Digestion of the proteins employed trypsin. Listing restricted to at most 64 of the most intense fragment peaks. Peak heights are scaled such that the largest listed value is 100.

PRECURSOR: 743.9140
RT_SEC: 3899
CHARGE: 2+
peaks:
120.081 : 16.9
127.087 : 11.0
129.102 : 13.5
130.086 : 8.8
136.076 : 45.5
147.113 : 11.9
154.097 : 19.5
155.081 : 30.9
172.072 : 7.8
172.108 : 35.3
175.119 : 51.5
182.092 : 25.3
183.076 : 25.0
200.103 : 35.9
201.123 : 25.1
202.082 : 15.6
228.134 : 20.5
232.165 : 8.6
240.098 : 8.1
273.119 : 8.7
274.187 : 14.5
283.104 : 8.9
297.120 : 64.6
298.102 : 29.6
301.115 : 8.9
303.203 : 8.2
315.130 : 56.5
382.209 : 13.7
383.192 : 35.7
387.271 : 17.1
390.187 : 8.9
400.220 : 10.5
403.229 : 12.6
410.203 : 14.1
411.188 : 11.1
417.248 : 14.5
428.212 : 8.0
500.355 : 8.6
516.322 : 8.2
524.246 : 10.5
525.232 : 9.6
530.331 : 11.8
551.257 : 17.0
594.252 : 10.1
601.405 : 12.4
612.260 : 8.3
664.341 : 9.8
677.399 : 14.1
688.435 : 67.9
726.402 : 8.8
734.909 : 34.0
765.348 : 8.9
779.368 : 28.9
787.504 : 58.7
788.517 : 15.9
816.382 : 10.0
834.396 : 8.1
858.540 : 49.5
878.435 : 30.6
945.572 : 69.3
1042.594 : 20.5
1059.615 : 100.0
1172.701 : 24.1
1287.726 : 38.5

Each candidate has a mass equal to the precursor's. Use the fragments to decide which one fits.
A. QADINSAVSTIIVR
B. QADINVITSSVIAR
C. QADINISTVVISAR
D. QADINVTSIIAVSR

Choose A, QADINSAVSTIIVR. b and y ions matched in the spectrum: 15 for A, 8 for B, 8 for C and 8 for D.

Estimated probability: 99%
Fragment annotation: a2 = 172.108; y1 = 175.119; b2-H2O = 182.092; b2-NH3 = 183.076; b2 = 200.103; NS internal = 202.082; IN internal = 228.134; NSA internal = 273.119; y2 = 274.187; b3-H2O = 297.120; b3-NH3 = 298.102; b3 = 315.130; y3 = 387.271; a4 = 400.220; b4-H2O = 410.203; b4-NH3 = 411.188; b4 = 428.212; y4 = 500.355; b5-H2O = 524.246; b5-NH3 = 525.232; y5 = 601.405; b6-NH3 = 612.260; y6 = 688.435; parent-H2O^2 = 734.909; y7 = 787.504; y8 = 858.540; y9 = 945.572; y10-NH3 = 1042.594; y10 = 1059.615; y11 = 1172.701; y12 = 1287.726